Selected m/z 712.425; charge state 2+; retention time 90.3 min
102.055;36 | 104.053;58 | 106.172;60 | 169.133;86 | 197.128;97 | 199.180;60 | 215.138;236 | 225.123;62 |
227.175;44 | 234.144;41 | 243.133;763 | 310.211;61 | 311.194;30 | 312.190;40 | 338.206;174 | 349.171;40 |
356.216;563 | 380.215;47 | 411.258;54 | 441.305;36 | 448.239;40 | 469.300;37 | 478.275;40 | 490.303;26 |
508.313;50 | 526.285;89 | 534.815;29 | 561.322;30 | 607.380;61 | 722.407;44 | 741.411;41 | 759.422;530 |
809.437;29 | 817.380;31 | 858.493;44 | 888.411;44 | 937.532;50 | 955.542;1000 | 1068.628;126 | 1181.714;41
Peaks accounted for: y2 +SK = 234.144 | y3 +D = 349.171 | y4 +V = 448.239 | y5 +L = 561.322 | y7 +PT = 759.422 | y7++ = 380.215 | y8 +V = 858.493 | y9 +P = 955.542 | y9++ = 478.275 | y10 +L = 1068.628 | y10++ = 534.815 | y11 +L = 1181.714 | b2 +EL = 243.133 | b3 +L = 356.216 | b4 +L = 469.300 | y7-H2O = 741.411 | y9-H2O = 937.532 | b2-H2O = 225.123 | b3-H2O = 338.206 | a1 = 102.055 | a2 = 215.138 | a4 = 441.305 | int. PV-CO = 169.133 | int. PV = 197.128 | int. LL-CO = 199.180 | int. LL = 227.175 | int. LPV = 310.211 | int. PTL = 312.190 | int. VPTL = 411.258 | int. PVPTL = 508.313 | int. PTLVD = 526.285 | int. PVPTLV = 607.380
Interpretation: ELLLPVPTLVDSK (confidence 99%)
Intensity explained: 94%; Backbone bonds with an ion: 9 of 12; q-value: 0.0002; Precursor neutral mass: 1422.835 Da

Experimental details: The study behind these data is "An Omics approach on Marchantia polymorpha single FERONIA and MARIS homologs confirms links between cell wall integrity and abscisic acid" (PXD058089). This one is from Marchantia polymorpha. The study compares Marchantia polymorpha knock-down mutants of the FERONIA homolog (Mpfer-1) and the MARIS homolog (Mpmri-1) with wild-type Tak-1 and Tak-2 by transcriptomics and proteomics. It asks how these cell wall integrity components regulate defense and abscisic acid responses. Conditions of this sample: run type: fraction series; material: thallus with rhizoids; pooled conditions: Tak-1, Tak-2, Mpfer-1, Mpmri-1; extract: strong cation exchange fractionation; fraction: SCX fraction 5. Proteins were cut into peptides with trypsin. The mass spectrometer used was Q Exactive Plus, with HCD as the fragmentation method.